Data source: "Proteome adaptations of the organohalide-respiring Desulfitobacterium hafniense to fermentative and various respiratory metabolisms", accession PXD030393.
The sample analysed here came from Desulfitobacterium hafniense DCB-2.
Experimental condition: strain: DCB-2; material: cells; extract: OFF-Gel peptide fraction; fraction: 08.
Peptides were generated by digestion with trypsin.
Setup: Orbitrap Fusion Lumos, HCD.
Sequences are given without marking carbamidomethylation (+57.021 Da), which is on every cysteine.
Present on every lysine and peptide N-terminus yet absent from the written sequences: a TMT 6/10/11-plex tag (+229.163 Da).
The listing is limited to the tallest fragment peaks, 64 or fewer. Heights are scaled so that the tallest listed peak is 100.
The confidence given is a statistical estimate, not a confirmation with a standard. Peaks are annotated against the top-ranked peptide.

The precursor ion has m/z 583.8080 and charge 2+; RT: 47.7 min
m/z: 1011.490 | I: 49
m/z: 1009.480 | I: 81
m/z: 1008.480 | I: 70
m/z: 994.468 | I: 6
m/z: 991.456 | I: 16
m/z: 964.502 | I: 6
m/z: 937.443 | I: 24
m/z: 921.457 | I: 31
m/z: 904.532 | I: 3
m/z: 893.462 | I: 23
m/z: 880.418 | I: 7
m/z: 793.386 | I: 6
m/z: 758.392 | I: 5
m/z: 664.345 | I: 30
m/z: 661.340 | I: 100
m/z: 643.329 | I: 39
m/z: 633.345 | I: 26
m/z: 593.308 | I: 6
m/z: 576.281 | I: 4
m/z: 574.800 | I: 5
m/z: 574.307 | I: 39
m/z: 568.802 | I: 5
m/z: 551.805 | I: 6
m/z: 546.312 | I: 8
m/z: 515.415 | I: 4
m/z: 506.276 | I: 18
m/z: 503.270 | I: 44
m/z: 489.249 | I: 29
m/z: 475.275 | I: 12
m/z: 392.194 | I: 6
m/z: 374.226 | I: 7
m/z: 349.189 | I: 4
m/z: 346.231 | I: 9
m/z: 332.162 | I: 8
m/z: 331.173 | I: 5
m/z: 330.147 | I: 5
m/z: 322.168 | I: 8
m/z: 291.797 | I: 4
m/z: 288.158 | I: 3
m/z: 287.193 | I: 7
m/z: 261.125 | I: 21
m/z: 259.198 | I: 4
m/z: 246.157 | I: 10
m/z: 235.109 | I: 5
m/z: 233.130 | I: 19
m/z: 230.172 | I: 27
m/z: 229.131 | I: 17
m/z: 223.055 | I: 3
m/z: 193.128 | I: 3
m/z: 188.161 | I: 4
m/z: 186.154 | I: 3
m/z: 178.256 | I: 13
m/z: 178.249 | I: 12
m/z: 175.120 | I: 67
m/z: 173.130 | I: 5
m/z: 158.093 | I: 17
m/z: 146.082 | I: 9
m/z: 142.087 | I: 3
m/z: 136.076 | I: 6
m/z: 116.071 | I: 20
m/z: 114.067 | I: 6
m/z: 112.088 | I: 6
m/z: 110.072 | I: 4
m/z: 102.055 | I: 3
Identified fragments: 175.12: y1, 246.16: y2, 506.28: y4, 593.31: y5, 664.35: y6, 793.39: y7, 880.42: y8, 287.19: b1, 374.23: b2, 503.27: b3, 574.31: b4, 661.34: b5, 758.39: b6, 921.46: b7, 158.09: y1-NH3, 229.13: y2-NH3, 392.19: y3-NH3, 489.25: y4-NH3, 576.28: y5-NH3, 643.33: b5-H2O, 259.20: a1, 346.23: a2, 475.28: a3, 546.31: a4, 633.35: a5, 893.46: a7, 574.80: p-H2O 2+, 233.13: internal-PY-CO, 235.11: internal-YA, 261.13: internal-PY, 332.16: internal-PYA, 102.06: imm E, 112.09: imm R-NH3, 136.08: imm Y, 230.17: whole tag
Top candidate: GSEASPYAR [99%]
PTMs: only the fixed ones
Formula: C47[13C]4H80N13[15N]O17
Theoretical neutral mass: 1165.5930 Da
Mass error: +7.2 ppm
Bonds covered: 8 of 8
Protein: Polynucleotide adenylyltransferase region (Dhaf_3428, B8FPL4)
Protein positions: 756-764
Organism: Desulfitobacterium hafniense
Precursor neutral mass: 1165.601 Da
Order not fixed by the main ion series: none